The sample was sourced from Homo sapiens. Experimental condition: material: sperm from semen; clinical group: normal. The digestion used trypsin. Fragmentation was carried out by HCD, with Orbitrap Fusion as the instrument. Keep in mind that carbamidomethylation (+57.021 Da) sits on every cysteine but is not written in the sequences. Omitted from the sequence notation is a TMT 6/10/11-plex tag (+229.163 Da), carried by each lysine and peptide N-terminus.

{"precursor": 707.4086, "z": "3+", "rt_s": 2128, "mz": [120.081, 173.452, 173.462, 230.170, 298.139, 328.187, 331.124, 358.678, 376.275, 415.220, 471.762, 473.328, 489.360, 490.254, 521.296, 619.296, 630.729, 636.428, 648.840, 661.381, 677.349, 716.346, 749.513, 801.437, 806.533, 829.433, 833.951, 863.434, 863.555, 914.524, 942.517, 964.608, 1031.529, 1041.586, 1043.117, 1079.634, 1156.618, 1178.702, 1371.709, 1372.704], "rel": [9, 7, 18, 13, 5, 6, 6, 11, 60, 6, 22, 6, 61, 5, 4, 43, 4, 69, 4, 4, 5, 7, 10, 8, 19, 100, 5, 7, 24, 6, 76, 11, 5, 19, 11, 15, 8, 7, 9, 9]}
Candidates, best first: {"EMEPLIVDTGGLFLK": "very strong"}
Modifications: only the fixed ones; Formula: C92[13C]8H164N18[15N]2O27S; Precursor error: +1.7 ppm; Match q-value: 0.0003; From protein: Coiled-coil domain-containing protein 180 (CCDC180, Q9P1Z9); Location: 198-212; Species: Homo sapiens; Measured neutral mass: 2119.204 Da
Interpreted peaks:
120.08 → Imm-F
230.17 → whole tag
328.19 → internal IVD
331.12 → internal DTGG
376.28 → y1
489.36 → y2
490.25 → b2
619.30 → b3
636.43 → y3
716.35 → b4
749.51 → y4
801.44 → a5
806.53 → y5
829.43 → b5
863.56 → y6
914.52 → a6
942.52 → b6
964.61 → y7
1041.59 → b7
1079.63 → y8
1156.62 → b8
1178.70 → y9
1371.71 → b11
1372.70 → b11 M+1